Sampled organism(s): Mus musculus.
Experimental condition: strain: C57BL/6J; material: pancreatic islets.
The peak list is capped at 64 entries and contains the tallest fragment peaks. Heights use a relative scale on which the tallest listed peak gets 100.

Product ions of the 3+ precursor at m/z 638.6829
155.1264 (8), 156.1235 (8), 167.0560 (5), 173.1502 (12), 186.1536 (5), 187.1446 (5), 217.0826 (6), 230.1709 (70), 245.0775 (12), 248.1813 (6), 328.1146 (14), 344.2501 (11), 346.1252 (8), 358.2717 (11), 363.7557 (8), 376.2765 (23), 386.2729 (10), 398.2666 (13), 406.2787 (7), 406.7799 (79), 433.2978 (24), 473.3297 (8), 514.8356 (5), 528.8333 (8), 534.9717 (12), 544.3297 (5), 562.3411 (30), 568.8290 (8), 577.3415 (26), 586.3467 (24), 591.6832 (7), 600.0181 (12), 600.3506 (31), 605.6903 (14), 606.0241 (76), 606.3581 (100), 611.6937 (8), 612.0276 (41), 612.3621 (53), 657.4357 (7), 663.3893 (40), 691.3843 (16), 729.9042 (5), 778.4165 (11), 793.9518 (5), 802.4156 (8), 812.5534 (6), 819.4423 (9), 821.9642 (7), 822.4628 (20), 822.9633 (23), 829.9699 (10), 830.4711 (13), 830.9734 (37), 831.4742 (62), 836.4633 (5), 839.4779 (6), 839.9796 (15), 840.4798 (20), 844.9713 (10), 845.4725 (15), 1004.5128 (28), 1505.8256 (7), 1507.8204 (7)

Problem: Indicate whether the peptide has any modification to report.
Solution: Modified: yes (a TMT 6/10/11-plex tag on the N-terminus, a TMT 6/10/11-plex tag on K2, phosphorylation on S3, deamidation on N6 and a TMT 6/10/11-plex tag on K10).

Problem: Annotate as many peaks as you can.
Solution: y1 at 376.2765 | y2 at 433.2978 | y3 at 562.3411 | y4 at 663.3893 | y5 at 778.4165 | y7 at 1004.5128 | b1 at 386.2729 | y1-18 at 358.2717 | y3-18 at 544.3297 | b2-17(2+) at 363.7557 | b3-98 at 812.5534 | b3-98(2+) at 406.7799 | b6-98(2+) at 577.3415 | prec-98(3+) at 606.0241 | EN[Deamidated]T-18 internal at 328.1146 | EN[Deamidated]T internal at 346.1252 | intact tag at 230.1709 | prec-98(3+) isotope at 606.3581

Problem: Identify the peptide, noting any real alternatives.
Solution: [TMT6plex]-RK[TMT6plex]S[Phospho]PEN[Deamidated]TEGK[TMT6plex]
Match confidence: 99%

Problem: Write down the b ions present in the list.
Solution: b1.